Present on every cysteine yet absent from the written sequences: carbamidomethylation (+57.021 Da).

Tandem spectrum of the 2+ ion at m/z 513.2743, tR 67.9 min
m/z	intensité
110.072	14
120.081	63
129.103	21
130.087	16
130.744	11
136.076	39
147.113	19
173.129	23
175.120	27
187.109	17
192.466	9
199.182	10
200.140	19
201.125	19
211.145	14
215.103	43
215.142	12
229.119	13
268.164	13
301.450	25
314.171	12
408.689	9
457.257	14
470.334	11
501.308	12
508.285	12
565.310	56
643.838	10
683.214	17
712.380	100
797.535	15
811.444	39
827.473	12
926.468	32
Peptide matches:
* VDVFGFVSR 99%
Formula: C48H72N12O13 | Calculated mass: 1024.5342 Da | Explained intensity: 52% | Cleavages seen: 6 of 8 | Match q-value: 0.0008 | Observed mass: 1024.534 Da | Stretches of unproven order: F6-S8
Matched peaks: immonium F at 120.081; y1 at 175.120; a2 at 187.109; b2 at 215.103; b3 at 314.171; y4 at 508.285; y5 at 565.310; y6 at 712.380; y7 at 811.444; y8 at 926.468

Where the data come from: Sample species: Danio rerio. GI tract homogenized in 1% SDS with sonication; proteins run ~2 cm into 12% SDS-PAGE, in-gel reduction, alkylation and trypsin digestion; peptides extracted with formic acid/acetonitrile; label-free LC-MS/MS on Q Exactive HF. Experimental condition: material: gastrointestinal tract. Peptides were produced with trypsin as the protease. The instrument in this experiment was Q Exactive HF; ions were fragmented by HCD.